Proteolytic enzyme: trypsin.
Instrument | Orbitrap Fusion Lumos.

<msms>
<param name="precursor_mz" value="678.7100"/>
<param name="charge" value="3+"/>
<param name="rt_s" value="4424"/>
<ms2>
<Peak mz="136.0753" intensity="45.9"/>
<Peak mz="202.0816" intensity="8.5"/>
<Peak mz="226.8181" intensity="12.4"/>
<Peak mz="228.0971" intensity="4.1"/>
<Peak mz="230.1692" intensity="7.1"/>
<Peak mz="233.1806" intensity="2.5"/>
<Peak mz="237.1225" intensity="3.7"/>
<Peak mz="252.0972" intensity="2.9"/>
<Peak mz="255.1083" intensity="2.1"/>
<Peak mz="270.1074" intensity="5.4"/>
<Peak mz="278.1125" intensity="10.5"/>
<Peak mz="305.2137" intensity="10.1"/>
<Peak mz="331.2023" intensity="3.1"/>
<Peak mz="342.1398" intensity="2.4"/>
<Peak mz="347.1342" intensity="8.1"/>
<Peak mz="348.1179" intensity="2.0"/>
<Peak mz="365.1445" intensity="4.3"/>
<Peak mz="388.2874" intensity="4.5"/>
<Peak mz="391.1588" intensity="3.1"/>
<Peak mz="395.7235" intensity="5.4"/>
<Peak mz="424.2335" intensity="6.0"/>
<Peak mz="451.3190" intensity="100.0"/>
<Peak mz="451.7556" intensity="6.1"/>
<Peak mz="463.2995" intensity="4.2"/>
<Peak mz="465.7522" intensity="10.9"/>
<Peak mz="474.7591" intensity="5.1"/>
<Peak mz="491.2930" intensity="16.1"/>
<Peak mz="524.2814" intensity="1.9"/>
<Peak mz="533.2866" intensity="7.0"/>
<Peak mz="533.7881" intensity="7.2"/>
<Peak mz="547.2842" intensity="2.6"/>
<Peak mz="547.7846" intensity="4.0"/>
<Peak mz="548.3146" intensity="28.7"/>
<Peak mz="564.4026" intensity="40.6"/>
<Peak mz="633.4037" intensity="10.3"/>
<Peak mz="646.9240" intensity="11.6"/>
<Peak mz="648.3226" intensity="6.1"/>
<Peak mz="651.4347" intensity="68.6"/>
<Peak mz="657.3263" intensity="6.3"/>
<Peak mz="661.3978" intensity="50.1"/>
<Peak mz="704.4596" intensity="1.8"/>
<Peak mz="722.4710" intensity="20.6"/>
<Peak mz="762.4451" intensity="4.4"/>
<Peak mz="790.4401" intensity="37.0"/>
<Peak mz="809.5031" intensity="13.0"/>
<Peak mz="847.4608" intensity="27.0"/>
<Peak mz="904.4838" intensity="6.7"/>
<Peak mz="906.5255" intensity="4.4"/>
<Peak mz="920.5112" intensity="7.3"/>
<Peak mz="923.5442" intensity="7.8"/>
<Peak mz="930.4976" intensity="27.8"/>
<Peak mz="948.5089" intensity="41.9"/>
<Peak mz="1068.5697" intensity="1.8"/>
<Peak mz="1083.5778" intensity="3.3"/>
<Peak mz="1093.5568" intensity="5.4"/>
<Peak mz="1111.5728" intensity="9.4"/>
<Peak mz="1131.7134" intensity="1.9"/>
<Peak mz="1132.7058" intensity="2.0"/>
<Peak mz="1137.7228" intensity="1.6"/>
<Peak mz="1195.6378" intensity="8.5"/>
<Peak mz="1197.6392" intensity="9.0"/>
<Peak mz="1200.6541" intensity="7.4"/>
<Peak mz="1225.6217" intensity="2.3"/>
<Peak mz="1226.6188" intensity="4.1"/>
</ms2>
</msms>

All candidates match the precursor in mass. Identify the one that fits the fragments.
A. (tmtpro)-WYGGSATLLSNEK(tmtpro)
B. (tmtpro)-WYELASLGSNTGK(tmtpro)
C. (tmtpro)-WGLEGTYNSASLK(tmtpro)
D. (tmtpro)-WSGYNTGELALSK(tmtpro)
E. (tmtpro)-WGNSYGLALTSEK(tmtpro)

Candidate C.

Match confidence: 0.99
Ion assignments: imm. Y (136.0753); internal NS (202.0816); internal YN (278.1125); tag ion (305.2137); internal YNS-H2O (347.1342); internal YNS (365.1445); y1 (451.3190); a1 (463.2995); b1 (491.2930); b2 (548.3146); y2 (564.4026); a3 (633.4037); y3 (651.4347); b3 (661.3978); y4-H2O (704.4596); y4 (722.4710); a4 (762.4451); b4 (790.4401); y5 (809.5031); b5 (847.4608); y6-NH3 (906.5255); a6 (920.5112); y6 (923.5442); b6-H2O (930.4976); b6 (948.5089); a7 (1083.5778); b7-H2O (1093.5568); b7 (1111.5728); b8 (1225.6217)